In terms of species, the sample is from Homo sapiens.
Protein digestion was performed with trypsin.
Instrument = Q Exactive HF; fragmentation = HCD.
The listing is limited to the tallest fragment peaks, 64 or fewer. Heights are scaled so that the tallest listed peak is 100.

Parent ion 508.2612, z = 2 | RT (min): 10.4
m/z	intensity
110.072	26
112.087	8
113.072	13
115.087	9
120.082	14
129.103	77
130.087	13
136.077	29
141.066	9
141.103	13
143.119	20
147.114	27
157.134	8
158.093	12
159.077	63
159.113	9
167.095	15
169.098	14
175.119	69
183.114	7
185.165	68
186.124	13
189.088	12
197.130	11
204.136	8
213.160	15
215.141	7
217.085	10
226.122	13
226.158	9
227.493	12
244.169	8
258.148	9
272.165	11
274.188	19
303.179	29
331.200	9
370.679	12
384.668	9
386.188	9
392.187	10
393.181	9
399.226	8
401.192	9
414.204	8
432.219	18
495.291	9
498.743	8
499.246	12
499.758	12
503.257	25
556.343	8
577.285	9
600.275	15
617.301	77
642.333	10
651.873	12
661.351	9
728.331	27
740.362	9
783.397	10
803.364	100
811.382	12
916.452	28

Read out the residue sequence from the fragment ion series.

Precursor: m/z 508.2612; charge: 2+; neutral mass: 1014.508 Da.

y ions: C-terminus first, starting mass water plus a proton (19.018):
y1 175.119: +156.101 = R
y(n) 303.179: +128.060 = tentatively Q, or A + G, order unknown
y(n) 432.219: +129.040 = E
y(n) 503.257: +71.038 = A
y(n) 617.301: +114.044 = N
y(n) 803.364: +186.063 = E(+57.02)
y(n) 916.452: +113.088 = L/I
Whole peptide (MH+) minus the last y ion: 99.06 = V

b series, read from the N-terminus, starting from a proton (1.007):
b2 213.160: +212.153 = tentatively L/I + V, order unknown
b3 399.226: +186.066 = E(+57.02)

Combined: VLE(cam)NAE[128.060]R. These steps give only the mass of each gap. Read L as L or I.

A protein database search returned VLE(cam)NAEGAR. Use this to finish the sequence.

GA weighs 128.059, for the gap of 128.060.
Total: 1014.509 Da calculated, 1014.508 Da from the precursor.

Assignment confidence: 0.90
Marked peaks: imm. R-NH3 at 112.09; y1-NH3 at 158.09; y1 at 175.12; a2 at 185.17; b2 at 213.16; y3 at 303.18; y7-H2O++ at 393.18; b3 at 399.23; y4 at 432.22; y5 at 503.26; y6-NH3 at 600.28; y6 at 617.30; y7 at 803.36; y8 at 916.45